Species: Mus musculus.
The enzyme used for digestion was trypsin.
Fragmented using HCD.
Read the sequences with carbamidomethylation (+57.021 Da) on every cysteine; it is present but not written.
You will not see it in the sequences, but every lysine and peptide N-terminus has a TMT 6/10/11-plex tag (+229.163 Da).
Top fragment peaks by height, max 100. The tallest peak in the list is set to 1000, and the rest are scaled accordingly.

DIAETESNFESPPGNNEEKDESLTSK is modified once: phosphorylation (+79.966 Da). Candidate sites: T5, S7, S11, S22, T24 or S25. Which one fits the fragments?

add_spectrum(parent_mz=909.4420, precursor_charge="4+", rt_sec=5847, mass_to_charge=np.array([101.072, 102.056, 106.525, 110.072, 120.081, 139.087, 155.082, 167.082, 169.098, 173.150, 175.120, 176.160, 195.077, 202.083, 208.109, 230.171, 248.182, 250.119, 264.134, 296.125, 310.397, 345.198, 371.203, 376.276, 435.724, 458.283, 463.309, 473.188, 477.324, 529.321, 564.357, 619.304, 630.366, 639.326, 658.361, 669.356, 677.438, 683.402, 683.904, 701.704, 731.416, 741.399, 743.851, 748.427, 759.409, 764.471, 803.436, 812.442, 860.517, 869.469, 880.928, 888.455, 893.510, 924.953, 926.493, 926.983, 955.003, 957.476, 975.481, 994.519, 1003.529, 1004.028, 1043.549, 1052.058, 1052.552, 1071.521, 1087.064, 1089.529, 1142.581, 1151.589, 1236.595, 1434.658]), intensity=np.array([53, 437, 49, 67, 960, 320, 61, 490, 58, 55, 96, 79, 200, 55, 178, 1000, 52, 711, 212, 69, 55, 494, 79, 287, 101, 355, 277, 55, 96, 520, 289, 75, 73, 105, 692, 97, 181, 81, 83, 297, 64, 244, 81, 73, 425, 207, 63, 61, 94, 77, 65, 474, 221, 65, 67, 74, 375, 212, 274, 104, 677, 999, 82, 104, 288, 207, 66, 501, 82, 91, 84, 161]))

The modification is assigned to S11: DIAETESNFES[+79.9663]PPGNNEEKDESLTSK. Evidence: b7 at 975.481, b8 at 1089.529 and b9 at 1236.595. Fits S11. Does not fit S7. S11, not T5, is consistent with b5 at 759.409, b6 at 888.455 and b8 at 1089.529. Ion evidence (y15^3 at 701.704, y13^2 at 955.003 and y14^2 at 1003.529) fits S11, not S22.

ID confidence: firm
Matched peaks:
102.056: E immonium
120.081: F immonium
155.082: internal PG
202.083: internal SN
230.171: whole tag
345.198: b1
376.276: y1
458.283: b2
463.309: y2
529.321: b3
564.357: y3
630.366: a4
658.361: b4
669.356: y14^3
677.438: y4
683.402: y8^2
683.904: y8^2 M+1
701.704: y15^3
731.416: a5
741.399: b5-18
759.409: b5
764.471: y5
803.436: y10-18^2
812.442: y10^2
869.469: y11^2
888.455: b6
893.510: y6
926.493: y12^2
955.003: y13^2
957.476: b7-18
975.481: b7
994.519: y14-18^2
1003.529: y14^2
1004.028: y14^2 M+1
1043.549: y15-17^2
1052.058: y15^2
1071.521: b8-18
1089.529: b8
1236.595: b9
1434.658: b11-98